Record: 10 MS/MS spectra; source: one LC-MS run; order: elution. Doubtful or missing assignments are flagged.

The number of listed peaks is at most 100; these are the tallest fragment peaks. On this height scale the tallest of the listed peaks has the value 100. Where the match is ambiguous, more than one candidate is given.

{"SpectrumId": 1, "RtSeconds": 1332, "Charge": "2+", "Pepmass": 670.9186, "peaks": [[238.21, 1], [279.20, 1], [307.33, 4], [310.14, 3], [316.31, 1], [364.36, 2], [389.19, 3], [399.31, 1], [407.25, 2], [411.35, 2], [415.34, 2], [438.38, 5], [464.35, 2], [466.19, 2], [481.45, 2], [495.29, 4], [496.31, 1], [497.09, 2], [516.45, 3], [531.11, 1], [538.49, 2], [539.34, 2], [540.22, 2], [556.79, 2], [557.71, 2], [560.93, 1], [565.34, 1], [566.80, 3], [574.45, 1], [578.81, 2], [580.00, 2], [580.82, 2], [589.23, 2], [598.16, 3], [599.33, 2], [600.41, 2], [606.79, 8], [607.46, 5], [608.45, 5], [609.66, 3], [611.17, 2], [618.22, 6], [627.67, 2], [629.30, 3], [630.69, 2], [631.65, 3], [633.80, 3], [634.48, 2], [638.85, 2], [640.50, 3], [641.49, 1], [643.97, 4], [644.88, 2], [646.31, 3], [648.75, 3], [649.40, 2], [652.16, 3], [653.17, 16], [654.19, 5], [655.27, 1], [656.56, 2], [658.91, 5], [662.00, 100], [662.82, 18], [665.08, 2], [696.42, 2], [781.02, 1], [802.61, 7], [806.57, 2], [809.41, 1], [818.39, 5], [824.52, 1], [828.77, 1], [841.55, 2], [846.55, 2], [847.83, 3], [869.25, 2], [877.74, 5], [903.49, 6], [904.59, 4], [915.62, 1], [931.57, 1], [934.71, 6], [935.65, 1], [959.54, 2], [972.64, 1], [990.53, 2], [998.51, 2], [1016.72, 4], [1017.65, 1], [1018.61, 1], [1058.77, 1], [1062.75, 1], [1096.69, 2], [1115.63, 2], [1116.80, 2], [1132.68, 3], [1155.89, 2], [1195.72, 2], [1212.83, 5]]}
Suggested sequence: unidentified

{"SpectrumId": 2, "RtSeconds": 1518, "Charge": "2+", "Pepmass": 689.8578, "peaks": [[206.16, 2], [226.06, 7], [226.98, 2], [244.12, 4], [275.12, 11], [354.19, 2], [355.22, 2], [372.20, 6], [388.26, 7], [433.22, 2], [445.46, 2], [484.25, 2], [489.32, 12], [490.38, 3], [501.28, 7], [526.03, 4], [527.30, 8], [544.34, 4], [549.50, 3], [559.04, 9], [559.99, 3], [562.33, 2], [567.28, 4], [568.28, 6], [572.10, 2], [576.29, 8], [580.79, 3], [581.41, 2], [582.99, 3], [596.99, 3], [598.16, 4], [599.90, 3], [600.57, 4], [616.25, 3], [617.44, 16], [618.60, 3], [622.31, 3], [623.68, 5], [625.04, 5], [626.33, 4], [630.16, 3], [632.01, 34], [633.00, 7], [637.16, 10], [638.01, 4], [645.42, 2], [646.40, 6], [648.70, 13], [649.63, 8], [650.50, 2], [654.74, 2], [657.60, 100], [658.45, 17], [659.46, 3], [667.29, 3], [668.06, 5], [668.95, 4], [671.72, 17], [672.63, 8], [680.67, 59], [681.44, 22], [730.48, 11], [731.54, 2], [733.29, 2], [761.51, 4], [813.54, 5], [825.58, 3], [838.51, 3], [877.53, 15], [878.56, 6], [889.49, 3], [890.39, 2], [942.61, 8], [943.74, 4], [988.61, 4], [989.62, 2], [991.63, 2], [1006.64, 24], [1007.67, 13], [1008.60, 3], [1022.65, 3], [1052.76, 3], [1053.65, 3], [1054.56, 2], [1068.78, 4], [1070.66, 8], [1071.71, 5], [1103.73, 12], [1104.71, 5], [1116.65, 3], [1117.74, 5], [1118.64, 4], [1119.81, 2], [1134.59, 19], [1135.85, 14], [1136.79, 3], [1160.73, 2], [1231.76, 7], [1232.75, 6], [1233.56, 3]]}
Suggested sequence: DKQEM[Oxidation]LQTIGAK as its M+1 isotope, probability 0.99
Formula: C57H100N16O21S; Bonds covered: 11 of 11; Residues the ladder does not order: none
What each peak is:
y_3	275.12
y_4	388.26
y_5	489.32
y_6	617.44
y_7	730.48
y_8	877.53
y_9	1006.64
y_10	1134.59
y_11++	632.01
b_2	244.12
b_3	372.20
b_4	501.28
b_6	761.51
b_7	889.49
b_9	1103.73
b_10	1160.73
b_11	1231.76
y_9-H2O	988.61
y_10-H2O	1116.65
y_10-H2O++	559.04
b_3-H2O	354.19
b_3-NH3	355.22
b_4-NH3	484.25
prec-H2O++	680.67
y_5 M+1	490.38
y_6 M+1	618.60
y_7 M+1	731.54
y_8 M+1	878.56
y_9 M+1	1007.67
b_9 M+1	1104.71
b_11 M+1	1232.75

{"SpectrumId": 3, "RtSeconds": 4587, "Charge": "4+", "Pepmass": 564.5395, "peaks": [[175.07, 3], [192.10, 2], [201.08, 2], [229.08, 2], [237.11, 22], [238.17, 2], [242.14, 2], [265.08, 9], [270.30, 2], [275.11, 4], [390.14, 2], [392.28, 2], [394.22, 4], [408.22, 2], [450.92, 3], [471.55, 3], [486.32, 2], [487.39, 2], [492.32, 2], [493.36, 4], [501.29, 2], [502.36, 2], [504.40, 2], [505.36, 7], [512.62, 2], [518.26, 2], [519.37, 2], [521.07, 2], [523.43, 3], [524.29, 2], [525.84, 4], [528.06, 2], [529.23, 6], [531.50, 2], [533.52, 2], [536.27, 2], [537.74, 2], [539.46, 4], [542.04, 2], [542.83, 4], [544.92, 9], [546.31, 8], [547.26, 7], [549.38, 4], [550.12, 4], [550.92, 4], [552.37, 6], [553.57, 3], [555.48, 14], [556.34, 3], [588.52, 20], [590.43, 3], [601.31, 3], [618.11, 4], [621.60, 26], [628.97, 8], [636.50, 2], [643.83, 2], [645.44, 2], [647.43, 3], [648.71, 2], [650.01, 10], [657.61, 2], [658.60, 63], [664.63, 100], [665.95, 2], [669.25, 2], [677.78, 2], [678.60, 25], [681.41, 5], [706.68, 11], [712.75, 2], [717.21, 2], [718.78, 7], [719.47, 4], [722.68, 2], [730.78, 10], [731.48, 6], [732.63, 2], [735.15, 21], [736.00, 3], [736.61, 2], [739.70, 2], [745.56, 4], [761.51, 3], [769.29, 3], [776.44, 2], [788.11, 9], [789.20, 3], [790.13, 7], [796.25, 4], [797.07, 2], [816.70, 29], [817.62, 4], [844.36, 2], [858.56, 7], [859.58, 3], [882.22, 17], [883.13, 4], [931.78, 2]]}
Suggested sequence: TYEVMYIVRPNIEED[Carbamidomethyl]AKK, probability 0.35; else TYEVMYIVRPNIEEDAK[Carbamidomethyl]K, probability 0.25
What each peak is, assuming the first:
y_2	275.11
y_5	647.43
y_6	776.44
y_9++	550.92
y_10++	628.97
y_11++	678.60
y_12++	735.15
y_13++	816.70
y_13+++	544.92
y_14++	882.22
y_14+++	588.52
y_15+++	621.60
y_16+++	664.63
b_2	265.08
b_3	394.22
b_4	493.36
y_16-H2O+++	658.60
b_6-H2O	769.29
a_2	237.11

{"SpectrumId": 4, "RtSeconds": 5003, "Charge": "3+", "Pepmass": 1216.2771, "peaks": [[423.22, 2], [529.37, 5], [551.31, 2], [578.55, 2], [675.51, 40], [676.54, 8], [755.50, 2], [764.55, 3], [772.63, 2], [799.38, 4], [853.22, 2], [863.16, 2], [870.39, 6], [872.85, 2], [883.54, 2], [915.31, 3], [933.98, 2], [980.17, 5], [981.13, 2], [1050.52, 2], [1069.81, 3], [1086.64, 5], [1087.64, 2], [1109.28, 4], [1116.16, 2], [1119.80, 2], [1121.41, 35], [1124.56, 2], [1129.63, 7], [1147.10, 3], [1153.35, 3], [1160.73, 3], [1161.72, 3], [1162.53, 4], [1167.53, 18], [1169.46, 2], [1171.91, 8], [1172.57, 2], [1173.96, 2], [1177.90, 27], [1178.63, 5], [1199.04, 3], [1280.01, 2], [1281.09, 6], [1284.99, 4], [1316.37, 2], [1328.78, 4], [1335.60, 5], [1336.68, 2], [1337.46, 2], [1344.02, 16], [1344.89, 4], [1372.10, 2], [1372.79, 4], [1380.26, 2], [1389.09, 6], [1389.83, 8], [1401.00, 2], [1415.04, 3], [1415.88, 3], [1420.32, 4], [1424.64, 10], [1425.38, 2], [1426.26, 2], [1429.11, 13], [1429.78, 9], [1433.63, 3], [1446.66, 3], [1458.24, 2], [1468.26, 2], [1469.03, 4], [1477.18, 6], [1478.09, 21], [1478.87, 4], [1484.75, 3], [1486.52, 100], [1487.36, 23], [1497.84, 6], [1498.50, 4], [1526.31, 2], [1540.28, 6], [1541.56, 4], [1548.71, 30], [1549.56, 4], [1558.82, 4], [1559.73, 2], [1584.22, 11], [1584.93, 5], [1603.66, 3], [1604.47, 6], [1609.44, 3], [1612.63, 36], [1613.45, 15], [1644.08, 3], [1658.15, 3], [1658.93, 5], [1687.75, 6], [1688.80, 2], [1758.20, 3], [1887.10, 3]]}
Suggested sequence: DGIHGATFASEELTEESESKRPSVQ[Deamidated]IGDPFVGKK, probability 0.70; else DGIHGATFASEELTEESESKRPSVQIGDPFVGKK as its M+1 isotope, probability 0.20
What each peak is, assuming the first:
y_6	675.51
y_13	1372.79
y_26++	1424.64
y_27++	1498.50
y_28++	1548.71
y_29++	1584.22
y_30++	1612.63
y_31+++	1121.41
b_4	423.22
b_6	551.31
b_8	799.38
b_9	870.39
b_11	1086.64
b_13	1328.78
b_14	1429.78
b_15	1558.82
b_16	1687.75
b_25++	1344.02
b_27++	1429.11
b_28++	1486.52
b_33+++	1167.53
b_22-H2O++ or y_33+++	1177.90
b_28-H2O++ or b_28-NH3++	1478.09
y_6 M+1	676.54
b_11 M+1	1087.64
b_15 M+1	1559.73
b_16 M+1	1688.80

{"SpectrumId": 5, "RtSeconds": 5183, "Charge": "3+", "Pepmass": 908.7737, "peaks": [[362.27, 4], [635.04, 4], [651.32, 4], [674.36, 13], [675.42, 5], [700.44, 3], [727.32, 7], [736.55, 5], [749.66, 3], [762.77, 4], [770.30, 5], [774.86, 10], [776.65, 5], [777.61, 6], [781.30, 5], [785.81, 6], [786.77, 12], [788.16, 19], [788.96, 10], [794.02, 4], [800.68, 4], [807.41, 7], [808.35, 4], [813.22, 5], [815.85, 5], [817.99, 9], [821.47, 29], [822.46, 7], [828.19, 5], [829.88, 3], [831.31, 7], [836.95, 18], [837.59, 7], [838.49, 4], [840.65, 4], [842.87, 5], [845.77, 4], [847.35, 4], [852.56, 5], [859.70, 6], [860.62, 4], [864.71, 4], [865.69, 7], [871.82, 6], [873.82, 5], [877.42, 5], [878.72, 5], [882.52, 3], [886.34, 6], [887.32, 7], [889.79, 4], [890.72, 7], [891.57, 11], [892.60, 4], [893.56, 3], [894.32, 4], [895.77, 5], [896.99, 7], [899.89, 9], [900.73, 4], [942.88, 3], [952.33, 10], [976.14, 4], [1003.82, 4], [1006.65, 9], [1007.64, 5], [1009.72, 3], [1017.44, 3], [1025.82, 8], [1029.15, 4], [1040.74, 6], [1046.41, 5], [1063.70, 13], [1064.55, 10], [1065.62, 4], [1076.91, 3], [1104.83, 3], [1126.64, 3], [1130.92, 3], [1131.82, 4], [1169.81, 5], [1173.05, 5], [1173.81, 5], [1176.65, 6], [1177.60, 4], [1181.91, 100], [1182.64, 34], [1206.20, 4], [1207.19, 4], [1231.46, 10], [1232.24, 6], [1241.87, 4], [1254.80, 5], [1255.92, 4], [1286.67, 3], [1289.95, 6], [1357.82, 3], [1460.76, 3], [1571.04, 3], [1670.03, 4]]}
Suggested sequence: VYVPN[Deamidated]DDEGRTTTVIGNAFPDSEVK, probability 0.55; else VYVPNDDEGRTTTVIGN[Deamidated]AFPDSEVK, probability 0.15
What each peak is, assuming the first:
y_6	674.36
y_7	821.47
y_9	1006.65
y_10	1063.70
y_11	1176.65
y_22++	1181.91
b_3	362.27
b_14++	774.86
y_18-H2O++ or b_18++	952.33
b_23-H2O++ or y_23++	1231.46
y_6 M+1	675.42
y_7 M+1	822.46
y_9 M+1	1007.64
y_10 M+1	1064.55
y_11 M+1	1177.60

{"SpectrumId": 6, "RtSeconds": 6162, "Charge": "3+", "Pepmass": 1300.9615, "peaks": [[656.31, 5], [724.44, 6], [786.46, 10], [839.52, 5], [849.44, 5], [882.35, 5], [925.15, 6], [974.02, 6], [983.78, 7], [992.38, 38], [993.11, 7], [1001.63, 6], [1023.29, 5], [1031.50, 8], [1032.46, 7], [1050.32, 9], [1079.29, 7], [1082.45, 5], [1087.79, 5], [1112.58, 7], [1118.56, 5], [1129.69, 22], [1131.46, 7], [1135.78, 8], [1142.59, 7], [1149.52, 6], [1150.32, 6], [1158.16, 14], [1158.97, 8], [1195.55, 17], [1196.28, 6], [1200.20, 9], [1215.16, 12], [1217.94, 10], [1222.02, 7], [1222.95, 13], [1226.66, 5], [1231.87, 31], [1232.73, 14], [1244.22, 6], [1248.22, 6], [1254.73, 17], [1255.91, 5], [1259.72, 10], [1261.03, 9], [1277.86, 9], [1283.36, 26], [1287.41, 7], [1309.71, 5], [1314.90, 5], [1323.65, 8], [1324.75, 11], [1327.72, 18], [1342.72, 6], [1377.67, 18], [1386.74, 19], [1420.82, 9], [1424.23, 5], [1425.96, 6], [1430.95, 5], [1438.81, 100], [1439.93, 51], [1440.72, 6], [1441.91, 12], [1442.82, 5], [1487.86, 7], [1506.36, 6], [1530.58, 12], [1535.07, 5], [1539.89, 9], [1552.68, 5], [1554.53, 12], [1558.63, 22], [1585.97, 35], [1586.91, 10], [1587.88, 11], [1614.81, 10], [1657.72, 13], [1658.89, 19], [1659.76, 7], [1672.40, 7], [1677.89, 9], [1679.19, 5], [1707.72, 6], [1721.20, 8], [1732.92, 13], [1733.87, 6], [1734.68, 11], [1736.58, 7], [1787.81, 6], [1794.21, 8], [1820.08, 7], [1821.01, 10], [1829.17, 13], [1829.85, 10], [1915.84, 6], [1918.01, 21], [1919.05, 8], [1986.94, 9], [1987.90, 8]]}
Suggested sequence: SQDVNELSKQPTPDKAEDN[Deamidated]AFFPSPYSLSQYTAPK, probability 0.50; else SQDVNELSKQPTPDKAEDNAFFPSPYSLSQ[Deamidated]YTAPK, probability 0.15
What each peak is, assuming the first:
y_11	1254.73
y_13	1438.81
y_14	1585.97
y_15	1732.92
y_25++	1386.74
y_28++	1558.63
y_29++	1614.81
y_31++	1736.58
b_7	786.46
b_9	1001.63
b_10	1129.69
b_11	1226.66
b_12	1327.72
b_14	1539.89
b_18++	992.38
b_22++	1231.87
b_28++	1554.53
b_32++	1794.21
y_13-H2O	1420.82
y_26-H2O++	1441.91
b_6-NH3	656.31
b_10-NH3	1112.58
b_12-H2O	1309.71
y_11 M+1	1255.91
y_13 M+1	1439.93
y_14 M+1	1586.91
y_15 M+1	1733.87

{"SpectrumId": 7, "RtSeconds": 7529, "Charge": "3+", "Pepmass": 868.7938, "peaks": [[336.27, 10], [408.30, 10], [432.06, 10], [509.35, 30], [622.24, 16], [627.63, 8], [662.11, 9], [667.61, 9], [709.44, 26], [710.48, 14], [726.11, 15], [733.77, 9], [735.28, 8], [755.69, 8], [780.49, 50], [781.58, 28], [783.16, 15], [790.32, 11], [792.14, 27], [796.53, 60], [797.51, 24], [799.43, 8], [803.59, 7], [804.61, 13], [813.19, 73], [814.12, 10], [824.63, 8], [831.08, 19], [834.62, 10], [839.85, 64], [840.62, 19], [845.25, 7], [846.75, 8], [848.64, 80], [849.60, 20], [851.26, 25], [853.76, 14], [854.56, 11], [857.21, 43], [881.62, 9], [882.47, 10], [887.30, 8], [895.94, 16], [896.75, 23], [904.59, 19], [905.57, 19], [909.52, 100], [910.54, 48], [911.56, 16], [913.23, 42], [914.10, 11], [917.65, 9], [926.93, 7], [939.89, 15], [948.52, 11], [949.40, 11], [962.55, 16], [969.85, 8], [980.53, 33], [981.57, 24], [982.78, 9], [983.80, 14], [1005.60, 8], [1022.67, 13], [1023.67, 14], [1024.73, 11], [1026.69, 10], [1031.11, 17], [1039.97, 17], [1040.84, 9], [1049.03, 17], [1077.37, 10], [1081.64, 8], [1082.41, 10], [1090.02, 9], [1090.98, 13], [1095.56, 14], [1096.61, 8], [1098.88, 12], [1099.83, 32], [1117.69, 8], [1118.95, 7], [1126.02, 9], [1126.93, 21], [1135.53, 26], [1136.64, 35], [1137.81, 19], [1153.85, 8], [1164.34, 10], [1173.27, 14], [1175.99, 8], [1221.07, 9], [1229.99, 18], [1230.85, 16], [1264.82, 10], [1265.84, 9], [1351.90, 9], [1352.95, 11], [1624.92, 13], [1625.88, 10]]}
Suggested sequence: VHVPYAITVN[Deamidated]GTSQNILSSLTFNK, probability 0.95
Formula: C117H186N30O37; Bonds covered: 16 of 23; Residues the ladder does not order: V1-V3, P4-A6, G11-T12, S19-L20, F22-N23
What each peak is:
y_3	408.30
y_4	509.35
y_6	709.44
y_7	796.53
y_8	909.52
y_9	1022.67
y_10	1136.64
y_11	1264.82
y_12	1351.90
y_14++	755.69
y_15	1624.92
y_15++	813.19
y_17++	913.23
y_18++	969.85
b_3	336.27
b_7	780.49
b_8	881.62
b_9	980.53
b_10	1095.56
b_12++	627.63
b_15++	792.14
b_16++	848.64
b_18++	948.52
b_23++	1229.99
b_9-H2O	962.55
y_21++ or b_11-NH3	1135.53
y_6 M+1	710.48
b_7 M+1	781.58
y_7 M+1	797.51
y_8 M+1	910.54
b_9 M+1	981.57
b_10 M+1	1096.61
y_10 M+1	1137.81
y_11 M+1	1265.84
y_15 M+1	1625.88

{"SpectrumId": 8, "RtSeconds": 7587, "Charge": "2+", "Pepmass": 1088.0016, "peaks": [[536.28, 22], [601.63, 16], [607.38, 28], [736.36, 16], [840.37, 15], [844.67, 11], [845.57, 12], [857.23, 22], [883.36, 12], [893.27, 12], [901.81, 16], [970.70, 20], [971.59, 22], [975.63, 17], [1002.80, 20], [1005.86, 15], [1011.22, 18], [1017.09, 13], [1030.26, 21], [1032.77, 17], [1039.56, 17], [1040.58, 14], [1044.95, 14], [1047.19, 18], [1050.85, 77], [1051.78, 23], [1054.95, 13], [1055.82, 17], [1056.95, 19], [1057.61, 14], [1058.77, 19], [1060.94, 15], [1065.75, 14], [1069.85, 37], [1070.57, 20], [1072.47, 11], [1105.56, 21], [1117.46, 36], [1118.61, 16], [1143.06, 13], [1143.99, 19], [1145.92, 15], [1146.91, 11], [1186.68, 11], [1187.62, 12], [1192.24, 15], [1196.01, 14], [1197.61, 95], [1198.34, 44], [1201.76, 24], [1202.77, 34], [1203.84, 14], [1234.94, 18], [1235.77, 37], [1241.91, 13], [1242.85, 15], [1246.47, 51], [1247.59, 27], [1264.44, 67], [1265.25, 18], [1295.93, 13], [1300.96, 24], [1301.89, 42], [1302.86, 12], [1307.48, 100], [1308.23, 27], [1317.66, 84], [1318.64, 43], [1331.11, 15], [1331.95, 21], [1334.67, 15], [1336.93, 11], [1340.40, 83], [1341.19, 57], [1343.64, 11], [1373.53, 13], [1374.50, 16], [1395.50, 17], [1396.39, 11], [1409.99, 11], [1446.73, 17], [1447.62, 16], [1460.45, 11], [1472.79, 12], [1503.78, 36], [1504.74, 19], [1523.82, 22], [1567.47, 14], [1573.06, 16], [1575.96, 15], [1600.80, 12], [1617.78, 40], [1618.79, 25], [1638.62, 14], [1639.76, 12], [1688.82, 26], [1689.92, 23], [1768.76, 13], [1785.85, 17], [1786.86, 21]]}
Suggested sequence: AVSDLANGEAEM[Oxidation]SFEAFLEK as its M+1 isotope, probability 0.99
Formula: C94H144N22O35S; Bonds covered: 11 of 19; Residues the ladder does not order: A1-L5, M12-F14, L18-K20
What each peak is:
y_4	536.28
y_5	607.38
y_6	736.36
y_9	1117.46
y_10	1246.47
y_11	1317.66
y_12	1446.73
y_13	1503.78
y_14	1617.78
y_15	1688.82
b_11	1057.61
b_17	1785.85
b_9-NH3	840.37
b_11-H2O	1039.56
b_17-NH3	1768.76
b_11-H2O M+1	1040.58
y_9 M+1	1118.61
y_10 M+1	1247.59
y_11 M+1	1318.64
y_12 M+1	1447.62
y_13 M+1	1504.74
y_14 M+1	1618.79
y_15 M+1	1689.92
b_17 M+1	1786.86

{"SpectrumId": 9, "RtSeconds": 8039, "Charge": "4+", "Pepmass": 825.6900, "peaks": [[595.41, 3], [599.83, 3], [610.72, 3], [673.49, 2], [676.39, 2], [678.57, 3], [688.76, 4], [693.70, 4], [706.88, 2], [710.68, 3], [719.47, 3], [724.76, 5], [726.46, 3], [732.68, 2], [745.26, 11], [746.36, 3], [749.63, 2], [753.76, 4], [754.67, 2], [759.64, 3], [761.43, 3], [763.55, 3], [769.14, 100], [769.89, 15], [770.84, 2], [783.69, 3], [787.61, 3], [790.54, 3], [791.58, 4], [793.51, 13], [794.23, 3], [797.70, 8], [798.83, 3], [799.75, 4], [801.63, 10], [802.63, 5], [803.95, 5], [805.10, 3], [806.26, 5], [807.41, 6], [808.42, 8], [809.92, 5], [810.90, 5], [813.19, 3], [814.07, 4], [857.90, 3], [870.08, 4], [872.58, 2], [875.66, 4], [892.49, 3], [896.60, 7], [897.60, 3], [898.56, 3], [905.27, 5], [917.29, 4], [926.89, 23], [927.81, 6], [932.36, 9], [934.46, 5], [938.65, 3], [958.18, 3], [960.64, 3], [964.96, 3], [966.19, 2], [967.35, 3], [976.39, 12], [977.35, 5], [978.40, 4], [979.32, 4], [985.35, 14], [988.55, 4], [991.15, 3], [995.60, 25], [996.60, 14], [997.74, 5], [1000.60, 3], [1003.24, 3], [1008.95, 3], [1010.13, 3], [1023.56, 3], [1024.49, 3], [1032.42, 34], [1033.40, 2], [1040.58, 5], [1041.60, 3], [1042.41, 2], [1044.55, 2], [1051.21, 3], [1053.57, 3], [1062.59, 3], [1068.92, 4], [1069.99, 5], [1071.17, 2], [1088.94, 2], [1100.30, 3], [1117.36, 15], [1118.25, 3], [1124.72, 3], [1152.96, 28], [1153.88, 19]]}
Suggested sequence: KSYFEALGVPAGQVYPIAYEKDAIELIADK as its M+1 isotope, probability 0.35; else KSYFEALGVPAGQ[Deamidated]VYPIAYEKDAIELIADK, probability 0.05
What each peak is, assuming the first:
y_7	801.63
y_8	872.58
y_16++	926.89
y_17++	976.39
y_21++	1152.96
y_21+++	769.14
b_6	726.46
b_8	896.60
b_9	995.60
y_7 M+1	802.63
b_8 M+1	897.60
b_9 M+1	996.60

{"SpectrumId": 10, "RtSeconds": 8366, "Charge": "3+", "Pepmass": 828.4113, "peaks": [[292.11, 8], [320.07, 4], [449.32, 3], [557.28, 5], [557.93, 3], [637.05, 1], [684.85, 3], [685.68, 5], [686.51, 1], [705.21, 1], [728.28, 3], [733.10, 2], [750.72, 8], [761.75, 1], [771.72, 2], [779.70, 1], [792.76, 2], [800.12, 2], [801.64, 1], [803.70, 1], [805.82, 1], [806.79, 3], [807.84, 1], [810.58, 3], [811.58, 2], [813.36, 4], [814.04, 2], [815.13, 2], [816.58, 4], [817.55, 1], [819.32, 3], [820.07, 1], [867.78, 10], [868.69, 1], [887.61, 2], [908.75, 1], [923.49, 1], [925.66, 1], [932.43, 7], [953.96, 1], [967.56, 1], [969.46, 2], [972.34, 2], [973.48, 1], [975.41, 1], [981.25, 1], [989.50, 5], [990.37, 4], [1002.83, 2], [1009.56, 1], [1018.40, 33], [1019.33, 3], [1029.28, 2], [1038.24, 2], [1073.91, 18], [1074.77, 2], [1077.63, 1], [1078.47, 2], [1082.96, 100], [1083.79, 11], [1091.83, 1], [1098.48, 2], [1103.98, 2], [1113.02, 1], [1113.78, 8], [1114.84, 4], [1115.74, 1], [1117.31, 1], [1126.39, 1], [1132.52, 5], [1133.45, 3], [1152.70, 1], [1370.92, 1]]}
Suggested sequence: [Carbamidomethyl]-YVEGDESFPIESGIKDITDAIK, probability 0.35
What each peak is:
y_10	1073.91
y_14++	750.72
y_16++	867.78
y_17++	932.43
y_19++	1018.40
y_20++	1082.96
y_21++	1132.52
b_3	449.32
y_10 M+1	1074.77

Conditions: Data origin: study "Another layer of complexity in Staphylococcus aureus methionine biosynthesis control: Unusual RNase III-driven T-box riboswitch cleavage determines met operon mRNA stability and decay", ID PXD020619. Biological source: Staphylococcus aureus subsp. aureus str. Newman. Glass-bead lysis, TCEP reduction, iodoacetamide alkylation, tryptic in-solution digest, C18 ZipTip desalting; nanoLC (20 cm C18, 180 min acetonitrile gradient) on Orbitrap Elite/Velos Pro, full scan at 60,000 resolution, top-20 CID MS/MS in ion trap. Sample details: strain: Newman; material: cells; medium: chemically defined medium without methionine; treatment: methionine addition after methionine deprivation; dose: 10 mM methionine; time: 60 min after methionine addition; method: Orbitrap Elite, label-free. The digestion used trypsin. The fragmentation method was CID. Fragment m/z values are accurate only to about 0.5.